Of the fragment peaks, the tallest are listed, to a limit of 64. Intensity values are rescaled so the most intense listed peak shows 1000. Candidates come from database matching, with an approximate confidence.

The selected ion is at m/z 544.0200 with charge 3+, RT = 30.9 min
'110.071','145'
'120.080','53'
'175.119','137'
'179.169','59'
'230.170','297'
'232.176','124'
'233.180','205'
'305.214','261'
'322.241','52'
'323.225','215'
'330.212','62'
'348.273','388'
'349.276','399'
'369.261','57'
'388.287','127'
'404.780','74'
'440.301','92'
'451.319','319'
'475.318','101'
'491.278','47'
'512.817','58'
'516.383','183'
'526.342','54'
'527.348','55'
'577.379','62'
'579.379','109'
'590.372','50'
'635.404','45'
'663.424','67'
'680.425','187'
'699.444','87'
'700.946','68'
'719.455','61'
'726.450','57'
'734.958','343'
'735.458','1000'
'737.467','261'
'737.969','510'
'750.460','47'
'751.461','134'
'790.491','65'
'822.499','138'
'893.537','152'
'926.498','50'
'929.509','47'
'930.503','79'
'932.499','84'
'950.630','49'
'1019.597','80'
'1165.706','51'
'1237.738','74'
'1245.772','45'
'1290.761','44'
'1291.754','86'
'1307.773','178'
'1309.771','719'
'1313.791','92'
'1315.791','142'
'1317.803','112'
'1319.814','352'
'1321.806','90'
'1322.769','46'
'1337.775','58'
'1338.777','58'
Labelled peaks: 451.319 = y1 +K[TMTpro]; 579.379 = y2 +Q; 680.425 = y3 +T; 751.461 = y4 +A; 822.499 = y5 +A; 893.537 = y6 +A; 369.261 = b1²⁺ +[TMTpro]-K[TMTpro]; 404.780 = b2²⁺ +A; 440.301 = b3²⁺ +A; 950.630 = b4 +A; 526.342 = b5²⁺ +T; 590.372 = b6²⁺ +Q; 305.214 = whole tag
Suggested sequence: [TMTpro]-K[TMTpro]AAATQK[TMTpro]
Chance of being right: 90%
Mods: a TMTpro tag on the N-terminus, a TMTpro tag on K1 and a TMTpro tag on K7 | Theoretical neutral mass: 1629.0395 Da | Explained intensity: 18% | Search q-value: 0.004 | Source protein: Fibrinogen beta chain (FGB, P02675) | Location: 77-83 | Measured neutral mass: 1629.038 Da

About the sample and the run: Sample species: Homo sapiens. Proteolytic enzyme: trypsin. The peptide ions were fragmented by HCD; the mass spectrometer was Orbitrap Exploris 480.